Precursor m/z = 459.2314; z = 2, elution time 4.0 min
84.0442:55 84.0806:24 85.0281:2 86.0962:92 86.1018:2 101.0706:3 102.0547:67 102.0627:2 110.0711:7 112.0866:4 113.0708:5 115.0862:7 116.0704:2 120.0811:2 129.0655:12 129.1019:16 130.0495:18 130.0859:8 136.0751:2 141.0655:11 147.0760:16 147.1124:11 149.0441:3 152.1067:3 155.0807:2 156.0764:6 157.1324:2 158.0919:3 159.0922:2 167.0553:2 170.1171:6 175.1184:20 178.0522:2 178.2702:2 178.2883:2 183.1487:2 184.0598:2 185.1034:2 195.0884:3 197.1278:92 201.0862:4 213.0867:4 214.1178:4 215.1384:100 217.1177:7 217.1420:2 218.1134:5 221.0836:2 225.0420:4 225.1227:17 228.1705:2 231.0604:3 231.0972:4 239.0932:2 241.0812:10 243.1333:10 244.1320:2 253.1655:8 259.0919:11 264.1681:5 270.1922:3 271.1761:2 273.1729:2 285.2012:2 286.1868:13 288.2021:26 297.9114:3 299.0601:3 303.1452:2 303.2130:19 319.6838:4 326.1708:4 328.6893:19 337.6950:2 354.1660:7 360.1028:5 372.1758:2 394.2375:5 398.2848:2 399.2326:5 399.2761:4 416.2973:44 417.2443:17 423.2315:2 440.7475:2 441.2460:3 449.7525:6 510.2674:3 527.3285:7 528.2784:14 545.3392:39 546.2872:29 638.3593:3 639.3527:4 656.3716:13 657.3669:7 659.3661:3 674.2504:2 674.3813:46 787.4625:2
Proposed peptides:
1. ELEEELR [0.55]
Labelled peaks: y1+ (175.1184), y2+ (288.2021), y3+ (417.2443), y4+ (546.2872), b2+ (243.1333), b3+ (372.1758), y1-NH3+ (158.0919), y2-H2O+ (270.1922), y2-NH3+ (271.1761), y3-H2O+ (399.2326), y4-H2O+ (528.2784), b2-H2O+ (225.1227), b3-H2O+ (354.1660), a1+ (102.0547), a2+ (215.1384), imm E-H2O (84.0442), imm L/I (86.0962), imm R-NH3 (112.0866)

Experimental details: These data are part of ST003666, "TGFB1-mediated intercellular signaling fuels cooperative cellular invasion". Organism of origin: Homo sapiens. Conditions of this sample: material: conditioned medium; strain: leader subpopulation. Cleavage enzyme: trypsin. Precursors were fragmented using HCD; instrument: Thermo Orbitrap Fusion Lumos Tribrid.